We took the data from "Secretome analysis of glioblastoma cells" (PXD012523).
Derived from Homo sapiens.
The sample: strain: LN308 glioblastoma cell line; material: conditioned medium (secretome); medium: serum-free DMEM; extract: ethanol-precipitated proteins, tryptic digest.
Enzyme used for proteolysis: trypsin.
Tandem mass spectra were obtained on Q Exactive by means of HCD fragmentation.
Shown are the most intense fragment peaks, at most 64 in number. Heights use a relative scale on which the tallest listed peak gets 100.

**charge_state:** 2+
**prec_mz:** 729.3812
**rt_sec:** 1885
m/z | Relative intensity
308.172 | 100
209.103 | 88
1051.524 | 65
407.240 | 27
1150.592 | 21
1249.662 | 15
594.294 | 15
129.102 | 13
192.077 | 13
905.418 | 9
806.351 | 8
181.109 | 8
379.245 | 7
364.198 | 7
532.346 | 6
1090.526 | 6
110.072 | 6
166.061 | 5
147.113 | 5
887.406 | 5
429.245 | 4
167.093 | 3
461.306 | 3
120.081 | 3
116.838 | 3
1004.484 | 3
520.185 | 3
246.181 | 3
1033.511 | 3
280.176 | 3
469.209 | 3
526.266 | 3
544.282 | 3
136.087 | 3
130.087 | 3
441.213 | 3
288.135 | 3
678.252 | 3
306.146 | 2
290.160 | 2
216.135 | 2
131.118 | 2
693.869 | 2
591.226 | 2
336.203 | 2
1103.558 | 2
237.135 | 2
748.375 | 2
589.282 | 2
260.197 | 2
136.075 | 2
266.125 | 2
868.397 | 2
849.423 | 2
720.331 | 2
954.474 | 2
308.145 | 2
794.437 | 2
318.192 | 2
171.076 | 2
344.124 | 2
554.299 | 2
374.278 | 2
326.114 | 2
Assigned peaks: 147.113 = y1; 246.181 = y2; 374.278 = y3; 461.306 = y4; 532.346 = y5; 794.437 = y7; 954.474 = y8; 1051.524 = y9; 526.266 = y9²⁺; 1150.592 = y10; 1249.662 = y11; 693.869 = y12²⁺; 209.103 = b2; 308.172 = b3; 407.240 = b4; 129.102 = y1-H2O; 130.087 = y1-NH3; 1033.511 = y9-H2O; 290.160 = b3-H2O; 181.109 = a2; 280.176 = a3; 379.245 = a4; 216.135 = internal-SK; 237.135 = internal-HV; 336.203 = internal-HVV; 520.185 = internal-PC[Carbamidomethyl]FD; 591.226 = internal-PC[Carbamidomethyl]FDA; 678.252 = internal-PC[Carbamidomethyl]FDAS; 110.072 = immonium H; 120.081 = immonium F
Top candidate: AHVVPC[Carbamidomethyl]FDASKVK
Conf.: 0.99
Chemical formula: C65H104N18O18S
Calculated mass: 1456.7497 Da
Intensity explained: 76%
Bonds covered: 11 of 12
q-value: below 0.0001
Source protein: Filamin-A (FLNA, P21333)
Species: Homo sapiens
Residues whose order the peaks leave open: F7-D8